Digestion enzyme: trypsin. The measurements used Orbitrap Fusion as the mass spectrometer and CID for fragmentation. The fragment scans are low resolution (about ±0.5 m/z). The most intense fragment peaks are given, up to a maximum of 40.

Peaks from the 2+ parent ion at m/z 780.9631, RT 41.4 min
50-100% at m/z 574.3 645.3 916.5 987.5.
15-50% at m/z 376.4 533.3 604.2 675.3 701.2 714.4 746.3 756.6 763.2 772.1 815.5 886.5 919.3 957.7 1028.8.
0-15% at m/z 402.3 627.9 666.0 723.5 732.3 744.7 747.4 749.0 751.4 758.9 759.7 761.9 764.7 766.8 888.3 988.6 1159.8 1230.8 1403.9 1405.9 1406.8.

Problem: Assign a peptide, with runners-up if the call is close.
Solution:
1. (tmt)-TAMAAAK(ac)APTK(tmt) (confident, 99%)

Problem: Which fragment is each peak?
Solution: 574.3 -> y(3), 916.5 -> b(7), 987.5 -> b(8), 645.3 -> y(4), 772.1 -> prec-H2O^2, 746.3 -> b(6), 957.7 -> y(7), 815.5 -> y(5), 675.3 -> b(5), 886.5 -> y(6), 604.2 -> b(4), 533.3 -> b(3), 1028.8 -> y(8), 376.4 -> y(1), 402.3 -> b(2), 1159.8 -> y(9), 1230.8 -> y(10), 747.4 -> b(6) isotope, 988.6 -> b(8) isotope

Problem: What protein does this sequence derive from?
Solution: Large ribosomal subunit protein eL24 (RPL24, P83731), residues 125 to 135.

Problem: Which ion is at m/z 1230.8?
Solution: m/z 1230.8 corresponds to y(10), i.e. the last 10 residues (AMAAAKAPTK), charge 1+.

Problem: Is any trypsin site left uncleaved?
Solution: No.

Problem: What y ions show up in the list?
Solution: y1, y3, y4, y5, y6, y7, y8, y9 and y10.